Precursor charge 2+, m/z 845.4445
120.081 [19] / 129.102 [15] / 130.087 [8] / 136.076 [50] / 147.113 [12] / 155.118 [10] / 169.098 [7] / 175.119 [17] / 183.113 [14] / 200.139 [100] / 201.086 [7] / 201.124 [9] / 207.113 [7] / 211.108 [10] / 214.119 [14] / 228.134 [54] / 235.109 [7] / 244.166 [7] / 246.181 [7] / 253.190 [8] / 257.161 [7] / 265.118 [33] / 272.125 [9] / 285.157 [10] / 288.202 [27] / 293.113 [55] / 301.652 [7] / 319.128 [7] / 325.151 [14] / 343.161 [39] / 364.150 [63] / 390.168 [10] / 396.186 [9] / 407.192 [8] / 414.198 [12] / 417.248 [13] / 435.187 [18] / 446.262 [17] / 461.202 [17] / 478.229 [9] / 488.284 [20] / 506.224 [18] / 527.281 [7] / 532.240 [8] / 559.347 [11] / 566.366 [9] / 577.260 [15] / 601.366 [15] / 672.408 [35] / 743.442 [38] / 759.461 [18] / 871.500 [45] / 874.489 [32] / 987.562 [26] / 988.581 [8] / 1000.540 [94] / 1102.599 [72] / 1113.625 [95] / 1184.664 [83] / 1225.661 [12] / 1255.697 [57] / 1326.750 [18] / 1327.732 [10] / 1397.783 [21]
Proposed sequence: YEAAAALEQAALAELR
Certainty: 99%
Elemental formula: C74H120N20O25
Error: +0.6 ppm
Observed mass: 1688.874 Da
Fragment matches: Y immonium at 136.076, y1 at 175.119, internal-EA at 201.086, internal-AAA at 214.119, a2 at 265.118, internal-EAA at 272.125, internal-AAAA at 285.157, y2 at 288.202, b2 at 293.113, internal-EAAA at 343.161, b3 at 364.150, a4 at 407.192, y3 at 417.248, b4 at 435.187, a5 at 478.229, y4 at 488.284, b5 at 506.224, b6 at 577.260, y5 at 601.366, y6 at 672.408, y7 at 743.442, y8 at 871.500, y9 at 1000.540, y10 at 1113.625, y11 at 1184.664, y12 at 1255.697, y13 at 1326.750, y14 at 1397.783

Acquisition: Protein cleavage by trypsin. Setup: Q Exactive HF, HCD.